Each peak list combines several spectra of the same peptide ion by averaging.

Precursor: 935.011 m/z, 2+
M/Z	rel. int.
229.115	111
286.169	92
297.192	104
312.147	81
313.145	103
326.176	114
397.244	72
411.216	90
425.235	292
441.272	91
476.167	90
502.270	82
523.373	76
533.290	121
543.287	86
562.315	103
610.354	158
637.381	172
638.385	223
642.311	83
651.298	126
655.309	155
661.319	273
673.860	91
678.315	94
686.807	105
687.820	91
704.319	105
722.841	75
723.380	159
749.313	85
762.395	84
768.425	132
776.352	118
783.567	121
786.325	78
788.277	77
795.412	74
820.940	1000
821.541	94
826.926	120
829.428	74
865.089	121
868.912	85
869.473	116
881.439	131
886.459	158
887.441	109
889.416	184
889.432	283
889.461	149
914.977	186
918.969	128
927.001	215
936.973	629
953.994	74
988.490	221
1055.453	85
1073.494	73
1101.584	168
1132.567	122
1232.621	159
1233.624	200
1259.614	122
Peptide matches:
* IDPVVIMLVIDKENDR	confident
Formula: C82H141N21O26S; Theoretical neutral mass: 1868.0077 Da; Bond coverage: 9 of 15; Order not fixed by the main ion series: I1-D2, V5-I6, K12-R16
What each peak is: 229.115 (b2) | 326.176 (b3) | 397.244 (a4) | 411.216 (DPVV internal) | 425.235 (b4) | 441.272 (LVID internal) | 637.381 (b6) | 661.319 (y5) | 768.425 (b7) | 776.352 (y6) | 820.940 (y14^2+) | 869.473 (y15-H2O^2+) | 889.432 (y7) | 988.490 (y8) | 1101.584 (y9) | 1232.621 (y10) | 1233.624 (y10 M+1)

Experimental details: Derived from Zea mays. Fragmentation was carried out by CID.